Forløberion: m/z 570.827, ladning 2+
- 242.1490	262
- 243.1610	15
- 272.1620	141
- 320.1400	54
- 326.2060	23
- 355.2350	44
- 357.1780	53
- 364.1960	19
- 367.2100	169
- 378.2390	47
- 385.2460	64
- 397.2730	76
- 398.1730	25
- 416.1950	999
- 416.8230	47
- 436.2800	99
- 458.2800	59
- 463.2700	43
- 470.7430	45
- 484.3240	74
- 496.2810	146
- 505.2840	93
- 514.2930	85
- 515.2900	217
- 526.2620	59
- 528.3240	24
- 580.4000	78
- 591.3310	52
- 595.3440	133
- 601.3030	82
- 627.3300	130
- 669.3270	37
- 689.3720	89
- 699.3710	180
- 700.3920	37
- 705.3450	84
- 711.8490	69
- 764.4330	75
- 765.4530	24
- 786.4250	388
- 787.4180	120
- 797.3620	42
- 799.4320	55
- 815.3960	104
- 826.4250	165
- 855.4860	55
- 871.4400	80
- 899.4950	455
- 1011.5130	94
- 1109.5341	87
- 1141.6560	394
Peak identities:
416.1950 → y3
699.3710 → y6
786.4250 → y7
899.4950 → y8
242.1490 → b2
355.2350 → b3
505.2840 → y9-H2O++
496.2810 → b5-NH3
272.1620 → internal ISA
385.2460 → internal ISAL
Putative peptide: IQISALVPYH (confidence 45%)
Neutral mass: 1139.639 Da

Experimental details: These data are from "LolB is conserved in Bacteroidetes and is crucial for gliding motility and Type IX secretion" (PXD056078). The sample derives from Flavobacterium johnsoniae. The protein sample was treated with trypsin for digestion. Run on timsTOF Pro.